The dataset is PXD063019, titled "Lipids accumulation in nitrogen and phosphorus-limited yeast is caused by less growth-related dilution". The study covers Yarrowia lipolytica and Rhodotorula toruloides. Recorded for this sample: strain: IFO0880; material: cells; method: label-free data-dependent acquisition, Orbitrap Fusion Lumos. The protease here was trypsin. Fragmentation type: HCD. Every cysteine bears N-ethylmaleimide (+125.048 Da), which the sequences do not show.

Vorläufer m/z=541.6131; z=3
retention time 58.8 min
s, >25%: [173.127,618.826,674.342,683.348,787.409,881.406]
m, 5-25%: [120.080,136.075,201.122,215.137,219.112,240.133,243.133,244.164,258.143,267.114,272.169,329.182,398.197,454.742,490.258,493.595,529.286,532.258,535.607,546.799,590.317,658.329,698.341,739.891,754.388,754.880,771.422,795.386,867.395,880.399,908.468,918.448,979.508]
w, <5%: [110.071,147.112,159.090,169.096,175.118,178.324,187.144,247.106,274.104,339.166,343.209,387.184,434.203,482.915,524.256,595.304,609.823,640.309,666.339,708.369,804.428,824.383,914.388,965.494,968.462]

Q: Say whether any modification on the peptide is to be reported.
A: The answer is no.

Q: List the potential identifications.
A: GSIEGSIALHEWAPR
Probability correct: 0.99

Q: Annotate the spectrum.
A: 175.118 = y1 +R | 272.169 = y2 +P | 343.209 = y3 +A | 529.286 = y4 +W | 658.329 = y5 +E | 795.386 = y6 +H | 398.197 = y6^2 | 908.468 = y7 +L | 454.742 = y7^2 | 979.508 = y8 +A | 490.258 = y8^2 | 546.799 = y9^2 +I | 590.317 = y10^2 +S | 618.826 = y11^2 +G | 683.348 = y12^2 +E | 739.891 = y13^2 +I | 493.595 = y13^3 | 258.143 = b3 +GSI | 387.184 = b4 +E | 965.494 = b10 | 609.823 = y11-H2O^2 | 674.342 = y12-H2O^2 | 240.133 = b3-H2O | 535.607 = precursor-H2O^3 | 169.096 = internal AP | 173.127 = internal SI-CO | 201.122 = internal SI | 215.137 = internal IE-CO | 243.133 = internal IE | 274.104 = internal EGS | 329.182 = internal GSIA | 110.071 = immonium H | 159.090 = immonium W